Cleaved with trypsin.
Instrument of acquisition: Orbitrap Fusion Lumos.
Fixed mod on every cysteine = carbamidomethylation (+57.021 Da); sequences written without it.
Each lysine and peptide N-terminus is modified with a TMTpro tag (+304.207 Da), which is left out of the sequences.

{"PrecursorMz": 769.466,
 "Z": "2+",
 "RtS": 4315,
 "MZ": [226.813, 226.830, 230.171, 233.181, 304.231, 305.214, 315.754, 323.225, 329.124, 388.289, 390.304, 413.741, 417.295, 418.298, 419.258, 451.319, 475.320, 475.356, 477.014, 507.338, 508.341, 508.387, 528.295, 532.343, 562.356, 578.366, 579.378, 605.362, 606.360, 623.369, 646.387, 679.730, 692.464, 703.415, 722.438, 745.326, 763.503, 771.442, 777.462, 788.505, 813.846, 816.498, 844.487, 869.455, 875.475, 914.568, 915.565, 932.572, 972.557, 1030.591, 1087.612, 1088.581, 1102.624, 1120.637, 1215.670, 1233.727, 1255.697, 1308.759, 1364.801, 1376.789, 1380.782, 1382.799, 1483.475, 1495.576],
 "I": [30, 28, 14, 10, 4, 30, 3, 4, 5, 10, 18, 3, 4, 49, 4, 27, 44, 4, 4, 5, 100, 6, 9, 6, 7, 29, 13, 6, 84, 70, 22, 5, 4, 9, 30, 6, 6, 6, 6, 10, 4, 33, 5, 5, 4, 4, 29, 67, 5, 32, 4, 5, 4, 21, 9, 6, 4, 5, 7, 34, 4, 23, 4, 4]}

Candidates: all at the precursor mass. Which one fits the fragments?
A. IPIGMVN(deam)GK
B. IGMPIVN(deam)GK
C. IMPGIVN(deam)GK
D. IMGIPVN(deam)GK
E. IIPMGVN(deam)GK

IGMPIVN(deam)GK (B). Totals of matched b and y ions: 10 for A, 14 for B, 12 for C, 12 for D and 10 for E.

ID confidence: 0.99
Assigned peaks:
ion	m/z
y2	508.341
b3	606.360
y3	623.369
y6	932.572
b1	418.298
b2	475.320
b5	816.498
b7	1030.591
cleaved tag	305.214
y4	722.438
b6	915.565
a3	578.366
y1	451.319
y8	1120.637
a1	390.304
a5	788.505
b4	703.415
b8	1087.612